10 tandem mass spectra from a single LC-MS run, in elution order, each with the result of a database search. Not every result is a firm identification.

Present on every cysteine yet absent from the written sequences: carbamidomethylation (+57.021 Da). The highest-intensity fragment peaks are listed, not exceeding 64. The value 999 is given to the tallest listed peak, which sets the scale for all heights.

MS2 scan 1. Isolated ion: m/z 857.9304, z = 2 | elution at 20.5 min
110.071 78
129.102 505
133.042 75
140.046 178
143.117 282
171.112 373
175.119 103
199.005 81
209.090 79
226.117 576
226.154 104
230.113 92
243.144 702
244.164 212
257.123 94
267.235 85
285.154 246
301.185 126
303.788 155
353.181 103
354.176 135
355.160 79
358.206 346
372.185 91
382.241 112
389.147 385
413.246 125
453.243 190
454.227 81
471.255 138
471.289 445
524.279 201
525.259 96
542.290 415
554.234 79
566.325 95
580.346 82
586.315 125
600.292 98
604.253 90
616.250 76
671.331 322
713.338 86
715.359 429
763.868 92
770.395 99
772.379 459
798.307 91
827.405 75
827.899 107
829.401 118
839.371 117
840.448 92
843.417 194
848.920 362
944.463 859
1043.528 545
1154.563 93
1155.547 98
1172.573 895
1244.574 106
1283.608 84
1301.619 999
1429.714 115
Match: no confident match
Precursor neutral mass: 1713.846 Da

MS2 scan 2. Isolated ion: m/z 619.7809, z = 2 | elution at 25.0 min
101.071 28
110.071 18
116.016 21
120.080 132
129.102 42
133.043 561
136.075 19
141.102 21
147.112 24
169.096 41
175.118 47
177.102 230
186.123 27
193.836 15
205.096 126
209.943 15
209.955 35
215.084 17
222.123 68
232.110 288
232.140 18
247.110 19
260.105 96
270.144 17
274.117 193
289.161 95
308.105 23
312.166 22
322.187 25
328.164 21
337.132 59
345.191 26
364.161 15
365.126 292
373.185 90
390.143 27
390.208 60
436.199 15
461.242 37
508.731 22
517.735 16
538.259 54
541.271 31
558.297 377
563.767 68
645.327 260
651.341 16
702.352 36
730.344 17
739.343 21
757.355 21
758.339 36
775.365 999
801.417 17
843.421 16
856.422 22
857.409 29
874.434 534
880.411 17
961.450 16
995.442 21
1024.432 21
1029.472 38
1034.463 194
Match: none found
Precursor neutral mass: 1237.547 Da

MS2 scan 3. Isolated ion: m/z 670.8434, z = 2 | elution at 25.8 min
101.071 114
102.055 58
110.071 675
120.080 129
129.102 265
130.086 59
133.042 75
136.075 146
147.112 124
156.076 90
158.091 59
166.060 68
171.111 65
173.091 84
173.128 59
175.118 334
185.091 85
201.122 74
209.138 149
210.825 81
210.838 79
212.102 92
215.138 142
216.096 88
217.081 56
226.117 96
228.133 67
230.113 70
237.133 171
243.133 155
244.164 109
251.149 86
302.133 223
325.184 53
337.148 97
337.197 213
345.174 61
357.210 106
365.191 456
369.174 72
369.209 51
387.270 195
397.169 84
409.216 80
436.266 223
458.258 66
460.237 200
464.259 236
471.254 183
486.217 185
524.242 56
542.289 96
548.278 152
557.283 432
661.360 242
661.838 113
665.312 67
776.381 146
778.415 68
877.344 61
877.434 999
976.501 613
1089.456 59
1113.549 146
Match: GGIHVTDITNASR
ID confidence: 0.90
Chemical formula: C55H93N19O20
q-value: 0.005
Precursor neutral mass: 1339.672 Da
Fragment matches: 110.071 (imm H), 158.091 (y1-NH3), 171.111 (int(GI)), 173.128 (int(VT-CO)), 175.118 (y1), 201.122 (int(VT)), 209.138 (int(HV-CO)), 215.138 (int(IT)), 216.096 (int(TN)), 217.081 (int(TD)), 228.133 (b3), 237.133 (int(HV)), 251.149 (int(IH)), 337.197 (a4), 365.191 (b4), 436.266 (a5), 464.259 (b5), 548.278 (y5), 557.283 (y10++), 661.360 (y6), 661.838 (prec-H2O++), 776.381 (y7), 877.434 (y8), 976.501 (y9), 1113.549 (y10)

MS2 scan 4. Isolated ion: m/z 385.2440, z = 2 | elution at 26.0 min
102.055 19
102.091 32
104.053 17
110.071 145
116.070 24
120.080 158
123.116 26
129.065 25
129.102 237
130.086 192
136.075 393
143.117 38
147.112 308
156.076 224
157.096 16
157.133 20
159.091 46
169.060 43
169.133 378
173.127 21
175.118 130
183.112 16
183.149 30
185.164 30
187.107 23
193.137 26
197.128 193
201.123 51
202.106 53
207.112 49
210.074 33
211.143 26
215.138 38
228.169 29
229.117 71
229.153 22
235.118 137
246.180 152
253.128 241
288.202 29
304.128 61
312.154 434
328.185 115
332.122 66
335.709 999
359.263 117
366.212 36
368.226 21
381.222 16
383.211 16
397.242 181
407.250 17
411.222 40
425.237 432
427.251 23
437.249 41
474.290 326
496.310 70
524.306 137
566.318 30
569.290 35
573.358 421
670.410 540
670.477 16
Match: no confident match
Precursor neutral mass: 768.473 Da

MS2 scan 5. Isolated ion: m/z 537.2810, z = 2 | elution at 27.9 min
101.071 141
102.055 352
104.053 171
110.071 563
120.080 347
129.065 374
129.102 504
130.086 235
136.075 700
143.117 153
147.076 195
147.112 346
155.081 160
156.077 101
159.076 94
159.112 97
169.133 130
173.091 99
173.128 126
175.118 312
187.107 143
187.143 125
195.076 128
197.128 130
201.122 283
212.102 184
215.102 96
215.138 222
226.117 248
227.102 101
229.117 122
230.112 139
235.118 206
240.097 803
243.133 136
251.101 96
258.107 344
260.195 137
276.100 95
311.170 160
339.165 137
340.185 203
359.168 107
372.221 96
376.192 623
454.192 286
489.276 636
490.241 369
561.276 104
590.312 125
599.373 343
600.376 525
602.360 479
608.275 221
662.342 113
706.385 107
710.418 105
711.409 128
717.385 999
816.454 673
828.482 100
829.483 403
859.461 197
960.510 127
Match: EQVDLISNR
ID confidence: 0.98
Chemical formula: C44H76N14O17
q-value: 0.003
Precursor neutral mass: 1072.547 Da
Fragment matches: 101.071 (imm Q), 102.055 (a1), 175.118 (y1), 230.112 (a2), 240.097 (b2-H2O), 258.107 (b2), 339.165 (b3-H2O), 359.168 (y3-NH3), 376.192 (y3), 454.192 (b4-H2O), 489.276 (y4), 602.360 (y5), 717.385 (y6), 816.454 (y7)

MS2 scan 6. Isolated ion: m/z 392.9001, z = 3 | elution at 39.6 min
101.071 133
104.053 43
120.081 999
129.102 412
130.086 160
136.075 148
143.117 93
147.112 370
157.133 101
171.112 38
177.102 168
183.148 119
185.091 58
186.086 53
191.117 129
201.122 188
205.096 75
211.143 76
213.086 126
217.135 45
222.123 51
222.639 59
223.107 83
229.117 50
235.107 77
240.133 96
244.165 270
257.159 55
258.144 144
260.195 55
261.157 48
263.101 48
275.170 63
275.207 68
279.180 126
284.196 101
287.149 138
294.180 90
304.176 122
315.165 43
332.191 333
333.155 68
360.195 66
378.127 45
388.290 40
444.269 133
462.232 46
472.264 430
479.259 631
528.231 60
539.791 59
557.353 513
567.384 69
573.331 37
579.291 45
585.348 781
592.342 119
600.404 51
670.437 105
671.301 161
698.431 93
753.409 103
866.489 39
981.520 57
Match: FRPALIFGQK
ID confidence: 0.99
Chemical formula: C57H89N15O12
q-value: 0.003
Precursor neutral mass: 1175.678 Da
Fragment matches: 101.071 (imm Q), 120.081 (imm F), 129.102 (y1-H2O), 130.086 (y1-NH3), 147.112 (y1), 177.102 (int(FG-CO)), 186.086 (int(GQ)), 205.096 (int(FG)), 240.133 (y4++), 257.159 (y2-H2O), 258.144 (y2-NH3), 261.157 (int(IF)), 275.170 (y2), 287.149 (b2-NH3), 304.176 (b2), 315.165 (y3-NH3), 332.191 (y3), 333.155 (int(FGQ)), 444.269 (a4), 462.232 (y4-NH3), 472.264 (b4), 479.259 (y4), 557.353 (a5), 585.348 (b5), 592.342 (y5), 670.437 (a6), 698.431 (b6)
Likely also present: VPDISDYIKK [z=3] - 275.207 (y2), 388.290 (y3), 753.409 (y6), 866.489 (y7), 981.520 (y8)

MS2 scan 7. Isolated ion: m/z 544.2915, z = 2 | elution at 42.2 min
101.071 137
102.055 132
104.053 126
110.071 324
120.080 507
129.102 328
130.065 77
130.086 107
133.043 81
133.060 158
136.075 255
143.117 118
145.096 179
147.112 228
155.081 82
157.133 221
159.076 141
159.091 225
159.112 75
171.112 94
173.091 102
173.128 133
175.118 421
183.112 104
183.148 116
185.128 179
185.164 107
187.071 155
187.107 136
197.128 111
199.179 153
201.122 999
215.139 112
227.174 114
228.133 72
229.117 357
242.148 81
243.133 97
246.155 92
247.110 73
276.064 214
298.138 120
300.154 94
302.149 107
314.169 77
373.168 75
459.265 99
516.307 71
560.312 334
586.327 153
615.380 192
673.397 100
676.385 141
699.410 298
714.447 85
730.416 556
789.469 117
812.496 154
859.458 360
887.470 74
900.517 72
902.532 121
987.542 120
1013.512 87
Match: DLEGLTNVAR
ID confidence: 0.98
Chemical formula: C45H78N14O17
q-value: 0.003
Precursor neutral mass: 1086.568 Da
Fragment matches: 102.055 (imm E), 175.118 (y1), 201.122 (a2), 229.117 (b2), 246.155 (y2), 300.154 (int(LEG)), 459.265 (y4), 560.312 (y5), 673.397 (y6), 730.416 (y7), 859.458 (y8)

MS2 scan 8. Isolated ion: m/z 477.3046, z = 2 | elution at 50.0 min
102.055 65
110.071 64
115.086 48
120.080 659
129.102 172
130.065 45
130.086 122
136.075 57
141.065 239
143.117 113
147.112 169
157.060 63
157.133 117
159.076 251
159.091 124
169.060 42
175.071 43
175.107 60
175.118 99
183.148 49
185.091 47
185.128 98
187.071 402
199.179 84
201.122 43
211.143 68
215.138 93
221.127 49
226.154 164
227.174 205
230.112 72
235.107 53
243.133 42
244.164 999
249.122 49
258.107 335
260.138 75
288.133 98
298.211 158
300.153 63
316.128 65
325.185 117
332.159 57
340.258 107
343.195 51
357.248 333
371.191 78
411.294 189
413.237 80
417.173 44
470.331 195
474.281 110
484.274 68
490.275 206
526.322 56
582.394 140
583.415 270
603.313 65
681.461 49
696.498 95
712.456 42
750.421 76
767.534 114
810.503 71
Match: EQLLPLIK
ID confidence: 0.50
Precursor neutral mass: 952.595 Da
Fragment matches: 102.055 (a1), 129.102 (y1-H2O), 130.086 (y1-NH3), 147.112 (y1), 230.112 (a2), 258.107 (b2), 343.195 (a3), 371.191 (b3), 470.331 (y4), 484.274 (b4), 583.415 (y5), 696.498 (y6)
Likely also present: EGFTWEVPKPLK [z=3] - 187.071 (b2), 357.248 (y3), 582.394 (y5), 681.461 (y6), 810.503 (y7)

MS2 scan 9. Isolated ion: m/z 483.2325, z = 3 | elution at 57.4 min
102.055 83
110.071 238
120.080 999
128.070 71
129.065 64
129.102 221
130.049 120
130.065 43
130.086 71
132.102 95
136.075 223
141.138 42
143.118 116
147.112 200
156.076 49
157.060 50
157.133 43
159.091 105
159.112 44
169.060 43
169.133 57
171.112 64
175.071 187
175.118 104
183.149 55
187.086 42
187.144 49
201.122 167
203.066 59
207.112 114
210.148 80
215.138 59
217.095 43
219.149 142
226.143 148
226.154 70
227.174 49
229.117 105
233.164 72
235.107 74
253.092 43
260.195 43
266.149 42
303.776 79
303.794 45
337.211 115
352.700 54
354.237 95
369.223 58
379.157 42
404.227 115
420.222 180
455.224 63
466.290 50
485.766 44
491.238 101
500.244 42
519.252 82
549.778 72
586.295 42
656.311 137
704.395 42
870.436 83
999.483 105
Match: DSFVETLHDWAK
ID confidence: 0.98
Chemical formula: C66H94N16O21
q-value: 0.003
Precursor neutral mass: 1446.676 Da
Fragment matches: 102.055 (imm E), 110.071 (imm H), 120.080 (imm F), 129.102 (y1-H2O), 130.086 (y1-NH3), 147.112 (y1), 159.091 (imm W), 175.071 (a2), 187.144 (int(TL-CO)), 201.122 (y2-NH3), 203.066 (b2), 207.112 (int(SF-CO)), 215.138 (int(TL)), 217.095 (int(SF-H2O)), 229.117 (int(VE)), 235.107 (int(SF)), 253.092 (int(HD)), 404.227 (y3), 491.238 (y8-H2O++), 500.244 (y8++), 519.252 (y4), 549.778 (y9++), 656.311 (y5), 870.436 (y7), 999.483 (y8)

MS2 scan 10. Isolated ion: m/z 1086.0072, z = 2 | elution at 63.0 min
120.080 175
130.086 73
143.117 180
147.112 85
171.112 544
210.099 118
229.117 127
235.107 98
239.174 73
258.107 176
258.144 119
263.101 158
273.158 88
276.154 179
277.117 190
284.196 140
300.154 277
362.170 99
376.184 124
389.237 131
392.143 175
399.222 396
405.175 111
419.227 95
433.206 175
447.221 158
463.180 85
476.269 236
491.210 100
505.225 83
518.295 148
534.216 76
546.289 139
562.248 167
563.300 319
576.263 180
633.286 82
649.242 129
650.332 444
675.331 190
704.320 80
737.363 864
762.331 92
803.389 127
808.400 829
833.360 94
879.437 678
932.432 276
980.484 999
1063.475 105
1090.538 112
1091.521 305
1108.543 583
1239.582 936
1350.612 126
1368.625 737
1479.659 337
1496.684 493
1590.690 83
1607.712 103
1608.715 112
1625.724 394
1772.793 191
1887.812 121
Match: no confident match
Precursor neutral mass: 2170.000 Da

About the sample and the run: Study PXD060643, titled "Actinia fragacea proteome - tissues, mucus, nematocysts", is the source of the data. The sample material stems from Actinia fragacea. Cleavage enzyme: trypsin. Instrument: Q Exactive HF (fragmentation by HCD).